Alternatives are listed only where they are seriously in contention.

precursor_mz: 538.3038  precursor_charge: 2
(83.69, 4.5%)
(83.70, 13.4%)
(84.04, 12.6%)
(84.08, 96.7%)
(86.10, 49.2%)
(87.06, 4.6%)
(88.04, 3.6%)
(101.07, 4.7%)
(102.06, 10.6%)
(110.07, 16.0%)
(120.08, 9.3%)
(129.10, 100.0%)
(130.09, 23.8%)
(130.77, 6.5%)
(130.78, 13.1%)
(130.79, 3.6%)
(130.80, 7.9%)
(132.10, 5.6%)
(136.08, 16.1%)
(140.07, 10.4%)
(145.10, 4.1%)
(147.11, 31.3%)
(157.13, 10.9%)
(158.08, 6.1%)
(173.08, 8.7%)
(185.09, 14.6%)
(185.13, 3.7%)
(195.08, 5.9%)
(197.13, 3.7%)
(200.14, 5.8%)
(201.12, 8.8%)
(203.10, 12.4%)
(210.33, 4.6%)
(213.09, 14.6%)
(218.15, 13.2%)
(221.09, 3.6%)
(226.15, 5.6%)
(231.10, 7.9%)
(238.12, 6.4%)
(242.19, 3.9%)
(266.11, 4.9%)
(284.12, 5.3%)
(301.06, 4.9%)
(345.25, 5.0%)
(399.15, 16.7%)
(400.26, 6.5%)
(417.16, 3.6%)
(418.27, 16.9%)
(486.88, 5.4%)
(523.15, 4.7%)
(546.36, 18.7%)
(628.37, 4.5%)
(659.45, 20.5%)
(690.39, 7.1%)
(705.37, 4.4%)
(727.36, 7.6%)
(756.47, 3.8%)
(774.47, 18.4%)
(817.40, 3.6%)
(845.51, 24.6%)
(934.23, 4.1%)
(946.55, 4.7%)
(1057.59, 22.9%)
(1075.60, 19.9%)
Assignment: ETADLKSLAK
Conf.: 99%
Modified residues: none
Formula: C46H82N12O17
Theoretical neutral mass: 1074.5921 Da
Matched intensity: 67%
Bonds covered: 8 of 9
Source protein: Peroxisome proliferator-activated receptor alpha (PPARA, Q07869)
Residues: 199-208
Species: Homo sapiens
Residues the ladder does not order: S7-L8
Annotated peaks:
immonium E-H2O: 84.04
immonium K-NH3: 84.08
immonium L/I: 86.10
immonium D: 88.04
a1: 102.06
y1-H2O: 129.10
y1-NH3: 130.09
y1: 147.11
y2-H2O: 200.14
y2-NH3: 201.12
a2: 203.10
b2-H2O: 213.09
y2: 218.15
b2: 231.10
b3-H2O: 284.12
b4-H2O: 399.15
y4-H2O: 400.26
b4: 417.16
y4: 418.27
y5: 546.36
y6: 659.45
b7-H2O: 727.36
y7-H2O: 756.47
y7: 774.47
y8: 845.51
y9: 946.55
parent: 1075.60

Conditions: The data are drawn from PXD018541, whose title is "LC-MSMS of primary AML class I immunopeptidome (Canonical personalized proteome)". Sample: Homo sapiens. Conditions of this sample: material: leukemic blasts; clinical group: acute myeloid leukemia; extract: MHC class I peptides. Peptides analyzed as is, no protease digest. Source instrument: Q Exactive HF.